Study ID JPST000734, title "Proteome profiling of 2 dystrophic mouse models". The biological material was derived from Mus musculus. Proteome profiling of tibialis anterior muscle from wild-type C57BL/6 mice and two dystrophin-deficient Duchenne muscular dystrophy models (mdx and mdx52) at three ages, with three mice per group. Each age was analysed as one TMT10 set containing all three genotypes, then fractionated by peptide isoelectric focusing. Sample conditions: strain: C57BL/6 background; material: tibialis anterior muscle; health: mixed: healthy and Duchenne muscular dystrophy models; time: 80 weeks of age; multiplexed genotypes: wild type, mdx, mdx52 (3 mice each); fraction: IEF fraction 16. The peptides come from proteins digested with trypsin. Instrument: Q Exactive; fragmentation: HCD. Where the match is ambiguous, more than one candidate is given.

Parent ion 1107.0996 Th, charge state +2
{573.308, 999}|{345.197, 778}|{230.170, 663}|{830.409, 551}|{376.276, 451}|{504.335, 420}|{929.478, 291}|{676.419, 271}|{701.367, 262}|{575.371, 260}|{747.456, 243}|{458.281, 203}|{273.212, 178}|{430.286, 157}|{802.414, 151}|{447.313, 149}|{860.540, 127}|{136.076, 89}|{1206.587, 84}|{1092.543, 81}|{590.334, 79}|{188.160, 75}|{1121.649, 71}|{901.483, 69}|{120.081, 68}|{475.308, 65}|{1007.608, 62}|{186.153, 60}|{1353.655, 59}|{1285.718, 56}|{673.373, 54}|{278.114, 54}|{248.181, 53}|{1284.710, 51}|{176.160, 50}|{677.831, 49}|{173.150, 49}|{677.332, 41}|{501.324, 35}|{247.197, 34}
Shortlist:
- [TMT6plex]-DIN[Deamidated]QEVYNFLATAGAK[TMT6plex] [confident, 99%]
Precursor error: +2.9 ppm | Intensity explained: 90% | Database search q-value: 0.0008 | From protein: Aconitate hydratase, mitochondrial (Aco2, Q99KI0) | Position in protein: 145-160 | Precursor neutral mass: 2212.185 Da | Order taken from the database: none
Ion assignments:
  376.276 y1
  447.313 y2
  504.335 y3
  575.371 y4
  676.419 y5
  747.456 y6
  860.540 y7
  1007.608 y8
  1121.649 y9
  1284.710 y10
  345.197 b1
  458.281 b2
  573.308 b3
  701.367 b4
  830.409 b5
  929.478 b6
  1092.543 b7
  1206.587 b8
  1353.655 b9
  430.286 a2
  673.373 a4
  802.414 a5
  901.483 a6
  278.114 internal YN
  120.081 Imm-F
  136.076 Imm-Y
  230.170 whole tag
  1285.718 y10 M+1